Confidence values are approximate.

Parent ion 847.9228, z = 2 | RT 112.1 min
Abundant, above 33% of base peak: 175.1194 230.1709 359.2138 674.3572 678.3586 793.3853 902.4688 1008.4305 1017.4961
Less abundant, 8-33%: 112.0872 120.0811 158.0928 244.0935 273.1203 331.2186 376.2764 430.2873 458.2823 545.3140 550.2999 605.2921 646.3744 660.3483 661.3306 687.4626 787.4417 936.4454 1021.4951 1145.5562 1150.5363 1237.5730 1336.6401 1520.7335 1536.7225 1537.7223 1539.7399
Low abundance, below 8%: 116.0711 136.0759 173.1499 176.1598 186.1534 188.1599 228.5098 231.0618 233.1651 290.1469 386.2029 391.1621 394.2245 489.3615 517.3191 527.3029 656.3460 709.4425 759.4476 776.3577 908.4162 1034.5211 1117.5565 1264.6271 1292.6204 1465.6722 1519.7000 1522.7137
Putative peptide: [TMT6plex]-EVSELDDQFIDR
Match confidence: confident
Error: -3.0 ppm | Cleavages seen: 11 of 11 | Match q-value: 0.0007 | Organism: Saccharomyces cerevisiae | Measured neutral mass: 1693.831 Da
Peak labels: imm(R-17) at 112.0872, imm(F) at 120.0811, y1-17 at 158.0928, y1 at 175.1194, tag ion at 230.1709, DD internal at 231.0618, DQ internal at 244.0935, y2-17 at 273.1203, y2 at 290.1469, a1 at 331.2186, b1 at 359.2138, y3-17 at 386.2029, DQF internal at 391.1621, a2 at 430.2873, b2 at 458.2823, a3 at 517.3191, b3-18 at 527.3029, b3 at 545.3140, y4 at 550.2999, b4-18 at 656.3460, y5-18 at 660.3483, y5-17 at 661.3306, b4 at 674.3572, y5 at 678.3586, a5 at 759.4476, y6-17 at 776.3577, b5 at 787.4417, y6 at 793.3853, b6 at 902.4688, y7 at 908.4162, b7 at 1017.4961, y8 at 1021.4951, a8 at 1117.5565, b8 at 1145.5562, y9 at 1150.5363, y10 at 1237.5730, a9 at 1264.6271, b9 at 1292.6204, y11 at 1336.6401, b11 at 1520.7335

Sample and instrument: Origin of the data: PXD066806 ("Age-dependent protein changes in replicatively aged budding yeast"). The sample derives from Saccharomyces cerevisiae. Experimental condition: strain: BY4743 (diploid); material: isolated nuclei. Enzyme used for proteolysis: trypsin. Tandem mass spectra were obtained on Q Exactive.